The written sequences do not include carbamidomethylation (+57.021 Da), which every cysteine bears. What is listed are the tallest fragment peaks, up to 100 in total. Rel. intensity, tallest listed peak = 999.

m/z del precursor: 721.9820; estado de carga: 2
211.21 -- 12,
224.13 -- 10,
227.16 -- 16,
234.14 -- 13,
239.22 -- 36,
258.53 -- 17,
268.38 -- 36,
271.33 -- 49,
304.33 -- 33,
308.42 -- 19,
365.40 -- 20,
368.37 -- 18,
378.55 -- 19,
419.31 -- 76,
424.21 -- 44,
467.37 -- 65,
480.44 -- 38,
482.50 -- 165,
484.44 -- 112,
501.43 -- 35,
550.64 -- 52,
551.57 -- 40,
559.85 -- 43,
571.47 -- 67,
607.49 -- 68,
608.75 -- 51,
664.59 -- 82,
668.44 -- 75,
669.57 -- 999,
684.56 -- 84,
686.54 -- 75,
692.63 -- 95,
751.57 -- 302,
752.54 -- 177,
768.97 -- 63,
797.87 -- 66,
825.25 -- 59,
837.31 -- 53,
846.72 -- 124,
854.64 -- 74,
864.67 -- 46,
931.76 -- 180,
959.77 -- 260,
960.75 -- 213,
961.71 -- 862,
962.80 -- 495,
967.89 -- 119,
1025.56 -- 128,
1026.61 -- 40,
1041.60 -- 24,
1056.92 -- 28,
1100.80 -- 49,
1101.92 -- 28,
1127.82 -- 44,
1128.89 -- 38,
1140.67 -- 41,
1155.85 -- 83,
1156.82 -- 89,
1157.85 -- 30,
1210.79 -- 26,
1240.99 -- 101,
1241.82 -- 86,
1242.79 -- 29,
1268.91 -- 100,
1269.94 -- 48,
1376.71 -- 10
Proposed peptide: LIVRPLPGLPVIR
Certainty: near certain
Also possible: none close
Theoretical neutral mass: 1441.9497 Da
Matched intensity: 53%
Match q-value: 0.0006
Observed mass: 1441.949 Da
Order not fixed by the main ion series: L1-R4, P7-G8
Ions assigned: y(9) (961.71) | y(9)+i (962.80) | y(7) (751.57) | b(9) (959.77) | a(9) (931.76) | y(7)+i (752.54) | b(4) (482.50) | b(8) (846.72) | y(4) (484.44) | a(12) (1240.99) | b(12) (1268.91) | b(6) (692.63) | b(11) (1155.85) | a(6) (664.59) | y(4)-NH3 (467.37) | y(2)-NH3 (271.33) | y(10)-NH3 (1100.80) | b(12)+i (1269.94) | y(8) (864.67) | a(11) (1127.82) | b(9)(2+) (480.44) | y(10)-NH3+i (1101.92) | b(10) (1056.92) | b(3)-H2O (308.42)

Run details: Enzyme: trypsin. Tandem mass spectra were obtained on LTQ Orbitrap Velos. Fragments were measured at unit resolution, so match them within 0.5 m/z.